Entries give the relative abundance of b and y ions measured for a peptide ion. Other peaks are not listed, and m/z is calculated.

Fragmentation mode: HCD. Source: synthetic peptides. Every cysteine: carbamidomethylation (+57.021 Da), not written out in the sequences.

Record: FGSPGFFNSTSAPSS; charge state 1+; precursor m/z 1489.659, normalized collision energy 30
[1200.532, 0.297] b12
[1198.537, 0.626] y12
[1129.495, 0.147] b11
[1042.463, 0.185] b10
[941.415, 0.251] b9
[854.383, 0.445] b8
[750.326, 0.130] y8
[740.340, 0.575] b7
[593.272, 0.692] b6
[446.203, 0.242] b5
[389.182, 0.187] b4
[361.172, 0.299] y4
[290.135, 1.000] y3

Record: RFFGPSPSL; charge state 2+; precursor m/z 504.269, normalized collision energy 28
[876.436, 0.182] b8
[789.404, 0.006] b7
[704.361, 0.008] y7
[692.352, 1.000] b6
[605.319, 0.020] b5
[557.293, 0.017] y6
[508.267, 0.102] b4
[500.271, 0.010] y5
[451.245, 0.054] b3
[438.722, 0.029] b8(2+)
[403.219, 0.014] y4
[395.206, 0.016] b7(2+)
[346.679, 0.028] b6(2+)
[316.187, 0.464] y3
[304.177, 0.017] b2
[303.163, 0.011] b5(2+)
[254.637, 0.003] b4(2+)
[219.134, 0.044] y2
[132.102, 0.082] y1

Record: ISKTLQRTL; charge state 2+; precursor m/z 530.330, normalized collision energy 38
[946.568, 0.306] y8
[928.557, 0.045] b8
[859.536, 0.222] y7
[731.441, 1.000] y6
[630.393, 0.371] y5
[517.309, 0.206] y4
[473.788, 0.132] y8(2+)
[464.782, 0.044] b8(2+)
[430.272, 0.130] y7(2+)
[430.266, 0.130] b4
[389.251, 0.050] y3
[329.218, 0.020] b3
[233.150, 0.030] y2
[201.123, 0.042] b2
[132.102, 0.019] y1

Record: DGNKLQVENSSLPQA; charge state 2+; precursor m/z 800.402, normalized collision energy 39
[1085.522, 0.014] b10
[998.490, 0.013] b9
[884.447, 0.039] b8
[755.405, 0.065] b7
[656.336, 0.116] b6
[543.265, 0.014] b10(2+)
[528.278, 0.158] b5
[428.250, 0.028] y4
[415.194, 0.082] b4
[315.166, 1.000] y3
[287.099, 0.080] b3
[218.114, 0.238] y2
[173.056, 0.015] b2

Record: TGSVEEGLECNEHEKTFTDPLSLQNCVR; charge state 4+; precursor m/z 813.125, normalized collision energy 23
[1453.158, 0.016] y24(2+)
[1324.116, 0.023] y22(2+)
[1302.647, 0.047] y11
[1287.587, 0.025] b23(2+)
[1239.063, 0.041] y20(2+)
[1231.045, 0.099] b22(2+)
[1201.599, 0.042] y10
[1187.529, 0.068] b21(2+)
[1174.542, 0.057] y19(2+)
[1130.987, 0.029] b20(2+)
[1086.572, 0.390] y9
[1082.460, 0.194] b19(2+)
[1050.149, 0.021] y27(3+)
[1031.141, 0.077] y26(3+)
[1025.794, 0.033] b27(3+)
[1024.947, 0.037] b18(2+)
[1002.131, 0.075] y25(3+)
[989.520, 0.082] y8
[974.423, 0.017] b17(2+)
[972.983, 0.015] y16(2+)
[969.108, 0.339] y24(3+)
[939.427, 0.014] b25(3+)
[926.094, 0.231] y23(3+)
[904.454, 0.020] y15(2+)
[902.410, 0.038] b9
[883.079, 0.209] y22(3+)
[876.436, 1.000] y7
[864.072, 0.048] y21(3+)
[858.727, 0.035] b23(3+)
[850.365, 0.014] b15(2+)
[826.378, 0.057] y20(3+)
[821.032, 0.106] b22(3+)
[792.022, 0.101] b21(3+)
[789.404, 0.376] y6
[783.363, 0.105] y19(3+)
[773.368, 0.033] b8
[754.327, 0.082] b20(3+)
[721.976, 0.070] b19(3+)
[676.320, 0.740] y5
[660.284, 0.035] b7
[603.262, 0.081] b6
[567.246, 0.028] b15(3+)
[548.261, 0.519] y4
[543.790, 0.364] y9(2+)
[474.219, 0.117] b5
[438.721, 0.096] y7(2+)
[434.218, 0.109] y3
[395.205, 0.136] y6(2+)
[345.177, 0.113] b4
[338.663, 0.075] y5(2+)
[274.187, 0.047] y2
[246.108, 0.317] b3
[175.119, 0.119] y1
[159.076, 0.234] b2

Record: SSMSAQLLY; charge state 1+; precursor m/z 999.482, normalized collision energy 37
[705.324, 0.196] b7
[592.240, 0.288] b6
[464.181, 0.686] b5
[393.144, 0.832] b4
[306.112, 1.000] b3
[295.165, 0.287] y2
[182.081, 0.180] y1
[175.071, 0.756] b2

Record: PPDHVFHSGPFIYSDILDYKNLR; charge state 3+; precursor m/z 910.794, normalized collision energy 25
[1696.775, 0.065] b15
[1399.722, 0.350] y11
[1268.635, 0.074] y21(2+)
[1211.121, 0.074] y20(2+)
[1165.068, 0.100] b20(2+)
[1149.626, 0.088] y9
[1093.057, 0.159] y18(2+)
[1019.489, 0.394] b18(2+)
[974.448, 0.077] b9
[961.975, 0.250] b17(2+)
[950.994, 0.200] y16(2+)
[921.515, 0.450] y7
[905.433, 1.000] b16(2+)
[878.967, 0.075] y14(2+)
[848.891, 0.369] b15(2+)
[830.394, 0.148] b7
[808.431, 0.361] y6
[791.378, 0.164] b14(2+)
[747.862, 0.245] b13(2+)
[693.404, 0.302] y5
[693.336, 0.091] b6
[666.330, 0.383] b12(2+)
[609.788, 0.213] b11(2+)
[546.267, 0.105] b5
[517.803, 0.072] y8(2+)
[461.261, 0.063] y7(2+)
[402.246, 0.130] y3
[310.140, 0.136] b3
[175.119, 0.110] y1

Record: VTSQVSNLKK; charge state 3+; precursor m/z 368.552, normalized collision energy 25
[903.526, 0.054] y8
[829.441, 0.005] b8
[816.494, 0.269] y7
[688.435, 1.000] y6
[589.367, 0.807] y5
[515.282, 0.017] b5
[502.790, 0.960] y9(2+)
[502.335, 0.141] y4
[479.272, 0.007] b9(2+)
[452.267, 0.914] y8(2+)
[416.214, 0.102] b4
[408.751, 0.169] y7(2+)
[388.292, 0.065] y3
[344.721, 0.063] y6(2+)
[295.187, 0.055] y5(2+)
[275.208, 0.128] y2
[201.123, 0.378] b2
[147.113, 0.181] y1